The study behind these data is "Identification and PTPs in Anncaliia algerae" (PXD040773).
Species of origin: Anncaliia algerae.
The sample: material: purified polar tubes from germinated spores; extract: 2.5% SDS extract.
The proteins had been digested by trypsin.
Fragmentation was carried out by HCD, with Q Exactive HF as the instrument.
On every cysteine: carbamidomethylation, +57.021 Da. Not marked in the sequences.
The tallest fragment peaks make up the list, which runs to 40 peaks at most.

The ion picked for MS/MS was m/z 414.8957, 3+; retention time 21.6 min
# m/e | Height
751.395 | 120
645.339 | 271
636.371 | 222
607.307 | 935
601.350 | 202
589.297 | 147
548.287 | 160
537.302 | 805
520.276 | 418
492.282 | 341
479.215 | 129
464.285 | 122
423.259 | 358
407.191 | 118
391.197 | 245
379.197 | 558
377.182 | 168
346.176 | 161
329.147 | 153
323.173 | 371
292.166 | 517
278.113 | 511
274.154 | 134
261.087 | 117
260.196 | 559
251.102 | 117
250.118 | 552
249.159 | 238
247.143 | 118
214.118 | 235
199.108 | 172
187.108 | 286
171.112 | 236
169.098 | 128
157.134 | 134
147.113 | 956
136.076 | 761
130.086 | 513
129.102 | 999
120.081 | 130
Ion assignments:
mz,ion
147.113,y1
260.196,y2
423.259,y3
537.302,y4
636.371,y5
751.395,y6
292.166,b2
379.197,b3
492.282,b4
607.307,b5
129.102,y1-H2O
130.086,y1-NH3
520.276,y4-NH3
274.154,b2-H2O
589.297,b5-H2O
464.285,a4
214.118,internal VN
250.118,internal NY-CO
251.102,internal YS
278.113,internal NY
329.147,internal DVN
377.182,internal VNY
391.197,internal NYI
479.215,internal YSLD
136.076,imm Y
Candidate sequences:
#1 KYSLDVNYIK (confidence 99%)
Modifications: none | Chemical formula: C58H91N13O17 | Theoretical neutral mass: 1241.6656 Da | Intensity explained: 79% | Cleavages seen: 8 of 9 | Protein: Uncharacterized protein (H312_00433, A0A059F5D5) | Location: 300-309 | Species: Anncaliia algerae